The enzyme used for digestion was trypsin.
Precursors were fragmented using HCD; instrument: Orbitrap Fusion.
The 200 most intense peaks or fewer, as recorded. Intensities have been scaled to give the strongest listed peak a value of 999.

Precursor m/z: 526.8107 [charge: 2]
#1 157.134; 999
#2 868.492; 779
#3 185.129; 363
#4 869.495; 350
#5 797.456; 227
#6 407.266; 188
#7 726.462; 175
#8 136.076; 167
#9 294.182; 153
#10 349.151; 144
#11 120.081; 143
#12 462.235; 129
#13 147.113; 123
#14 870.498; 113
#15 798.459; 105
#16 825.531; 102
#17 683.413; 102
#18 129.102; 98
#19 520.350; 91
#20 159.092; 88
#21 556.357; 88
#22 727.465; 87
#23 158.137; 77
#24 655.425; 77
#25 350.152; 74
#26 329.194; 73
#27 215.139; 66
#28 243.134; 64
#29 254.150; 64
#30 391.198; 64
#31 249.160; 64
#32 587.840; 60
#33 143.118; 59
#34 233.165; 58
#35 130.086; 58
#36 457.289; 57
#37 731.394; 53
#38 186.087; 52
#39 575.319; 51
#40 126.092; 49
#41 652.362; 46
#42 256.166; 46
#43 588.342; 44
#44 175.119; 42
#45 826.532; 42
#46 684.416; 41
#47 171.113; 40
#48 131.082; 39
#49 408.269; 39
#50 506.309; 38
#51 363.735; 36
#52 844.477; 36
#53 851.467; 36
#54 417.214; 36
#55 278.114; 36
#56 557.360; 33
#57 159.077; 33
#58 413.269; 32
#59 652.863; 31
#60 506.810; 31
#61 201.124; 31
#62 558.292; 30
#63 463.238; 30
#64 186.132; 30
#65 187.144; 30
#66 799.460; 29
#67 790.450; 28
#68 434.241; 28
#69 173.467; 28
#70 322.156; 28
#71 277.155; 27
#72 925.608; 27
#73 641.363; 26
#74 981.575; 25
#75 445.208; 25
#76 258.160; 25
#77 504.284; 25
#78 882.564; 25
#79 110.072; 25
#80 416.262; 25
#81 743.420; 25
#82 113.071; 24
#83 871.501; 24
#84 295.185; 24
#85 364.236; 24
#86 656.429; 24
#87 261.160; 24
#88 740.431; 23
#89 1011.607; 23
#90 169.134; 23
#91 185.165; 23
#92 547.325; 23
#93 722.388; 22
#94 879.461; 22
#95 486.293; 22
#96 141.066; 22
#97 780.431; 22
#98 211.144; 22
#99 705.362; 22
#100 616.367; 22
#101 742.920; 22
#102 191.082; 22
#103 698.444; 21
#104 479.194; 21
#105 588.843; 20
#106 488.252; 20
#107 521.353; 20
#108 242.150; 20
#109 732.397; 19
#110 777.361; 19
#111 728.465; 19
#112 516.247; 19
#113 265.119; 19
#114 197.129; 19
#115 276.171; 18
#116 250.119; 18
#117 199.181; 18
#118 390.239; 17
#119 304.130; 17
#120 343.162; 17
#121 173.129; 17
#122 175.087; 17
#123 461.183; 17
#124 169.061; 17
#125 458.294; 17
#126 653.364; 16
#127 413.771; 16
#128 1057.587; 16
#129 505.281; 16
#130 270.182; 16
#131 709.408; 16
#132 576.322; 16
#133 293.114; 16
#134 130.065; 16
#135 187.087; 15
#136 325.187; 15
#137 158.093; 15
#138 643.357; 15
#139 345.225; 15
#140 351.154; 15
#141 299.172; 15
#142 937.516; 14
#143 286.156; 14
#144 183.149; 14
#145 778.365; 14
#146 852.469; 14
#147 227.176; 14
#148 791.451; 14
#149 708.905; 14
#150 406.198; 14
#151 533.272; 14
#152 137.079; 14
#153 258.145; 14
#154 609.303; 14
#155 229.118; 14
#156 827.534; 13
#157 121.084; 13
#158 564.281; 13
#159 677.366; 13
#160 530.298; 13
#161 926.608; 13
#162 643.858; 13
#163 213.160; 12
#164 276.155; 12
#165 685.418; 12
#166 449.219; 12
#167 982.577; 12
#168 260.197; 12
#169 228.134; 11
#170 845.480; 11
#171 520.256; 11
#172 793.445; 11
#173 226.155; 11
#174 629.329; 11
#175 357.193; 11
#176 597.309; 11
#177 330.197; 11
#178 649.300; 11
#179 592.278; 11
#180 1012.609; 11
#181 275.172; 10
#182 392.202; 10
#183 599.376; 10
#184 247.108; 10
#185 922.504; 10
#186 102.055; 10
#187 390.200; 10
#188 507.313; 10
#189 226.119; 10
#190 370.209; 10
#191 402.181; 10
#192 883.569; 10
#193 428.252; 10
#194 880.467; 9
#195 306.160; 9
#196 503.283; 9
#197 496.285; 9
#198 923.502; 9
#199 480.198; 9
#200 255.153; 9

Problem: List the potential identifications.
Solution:
1. ALANYILFK, confident, 99%

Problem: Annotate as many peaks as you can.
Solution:
* 147.11 = y1
* 294.18 = y2
* 407.27 = y3
* 520.35 = y4
* 683.41 = y5
* 797.46 = y6
* 868.49 = y7
* 981.58 = y8
* 185.13 = b2
* 256.17 = b3
* 370.21 = b4
* 533.27 = b5
* 129.10 = y1-H2O
* 130.09 = y1-NH3
* 276.17 = y2-H2O
* 277.16 = y2-NH3
* 390.24 = y3-NH3
* 780.43 = y6-NH3
* 851.47 = y7-NH3
* 516.25 = b5-NH3
* 629.33 = b6-NH3
* 157.13 = a2
* 505.28 = a5
* 158.09 = internal-AN-CO
* 186.09 = internal-AN
* 199.18 = internal-IL-CO
* 227.18 = internal-IL
* 233.17 = internal-LF-CO
* 250.12 = internal-NY-CO
* 261.16 = internal-LF
* 278.11 = internal-NY
* 299.17 = internal-LAN
* 349.15 = internal-ANY
* 391.20 = internal-NYI
* 462.24 = internal-LANY
* 504.28 = internal-NYIL
* 120.08 = Imm-F
* 136.08 = Imm-Y
* 121.08 = Imm-F isotope
* 137.08 = Imm-Y isotope
* 158.14 = a2 isotope
* 186.13 = b2 isotope
* 295.19 = y2 isotope
* 350.15 = internal-ANY isotope
* 351.15 = internal-ANY 2nd isotope
* 392.20 = internal-NYI isotope
* 408.27 = y3 isotope
* 463.24 = internal-LANY isotope
* 521.35 = y4 isotope
* 684.42 = y5 isotope
* 685.42 = y5 2nd isotope
* 798.46 = y6 isotope
* 799.46 = y6 2nd isotope
* 852.47 = y7-NH3 isotope
* 869.50 = y7 isotope
* 870.50 = y7 2nd isotope
* 871.50 = y7 3rd isotope
* 982.58 = y8 isotope